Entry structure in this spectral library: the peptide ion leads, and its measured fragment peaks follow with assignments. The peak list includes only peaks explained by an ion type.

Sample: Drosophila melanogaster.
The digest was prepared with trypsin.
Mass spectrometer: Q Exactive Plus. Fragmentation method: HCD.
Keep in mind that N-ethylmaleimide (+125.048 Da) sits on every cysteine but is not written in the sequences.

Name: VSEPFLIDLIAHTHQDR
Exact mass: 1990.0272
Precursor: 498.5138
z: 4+
#mz,Relative,assignment
159.113,98,a2
169.097,86,b2-H2O
175.119,293,y1
187.108,96,b2
189.087,85,int. SE-CO
201.123,205,int. ID-CO
217.082,96,int. SE
217.134,349,int. PF-CO
229.118,281,int. ID
245.128,396,int. PF
298.140,90,b3-H2O
342.203,270,int. LID
358.213,267,int. PFL
388.183,98,y6-H2O²⁺
397.189,291,y6²⁺
418.202,73,y3
423.702,120,y7-H2O²⁺
432.707,410,y7²⁺
489.249,387,y8²⁺
545.792,370,y9²⁺
555.263,241,y4
559.302,293,y14³⁺
560.271,162,b5
594.300,109,y10-H2O²⁺
603.305,999,y10²⁺
650.842,83,y11-H2O²⁺
655.345,119,b6-H2O
656.310,340,y5
659.847,566,y11²⁺
673.354,150,b6
716.390,336,y12²⁺
789.924,167,y13²⁺
793.370,394,y6
838.453,178,y14²⁺
864.407,493,y7
977.492,119,y8
Reliability: 0.99

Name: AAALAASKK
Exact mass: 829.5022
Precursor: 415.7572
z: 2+
#mz,Relative,assignment
60.045,215,immonium S
84.081,358,immonium K-NH3
86.097,279,immonium L/I
115.087,634,a2
129.102,512,y1-H2O
130.086,101,y1-NH3
143.082,999,b2
147.113,216,y1
157.134,161,int. AL-CO
185.129,132,int. AL
214.119,633,b3
256.166,81,int. AAL
299.208,123,a4
309.203,97,y6²⁺
327.203,107,b4
344.721,470,y7²⁺
362.240,83,y3
380.240,277,y8²⁺
433.277,188,y4
504.314,682,y5
617.399,246,y6
688.436,460,y7
Reliability: 0.99

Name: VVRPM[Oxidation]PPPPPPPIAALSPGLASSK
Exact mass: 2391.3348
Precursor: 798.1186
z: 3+
#mz,Relative,assignment
245.095,34,int. PM[Oxidation]
300.170,63,b5²⁺
321.178,34,y3
348.697,164,b6²⁺
397.223,509,b7²⁺
445.750,999,b8²⁺
494.276,351,b9²⁺
542.803,192,b10²⁺
591.329,141,b11²⁺
599.333,157,b5
639.856,64,b12²⁺
654.880,328,y14²⁺
659.372,270,y7
703.407,232,y15²⁺
731.915,107,b14²⁺
746.404,264,y8
751.931,135,y16²⁺
767.434,85,b15²⁺
826.494,59,b8-CH4SO
859.489,148,y9
890.490,75,b8
923.545,63,b9-CH4SO
930.526,174,y10
987.543,115,b9
1001.562,196,y11
1020.598,33,b10-CH4SO
1084.599,75,b10
1114.643,57,y12
1211.699,413,y13
1308.753,477,y14
1405.805,165,y15
1502.859,52,y16
Reliability: 0.99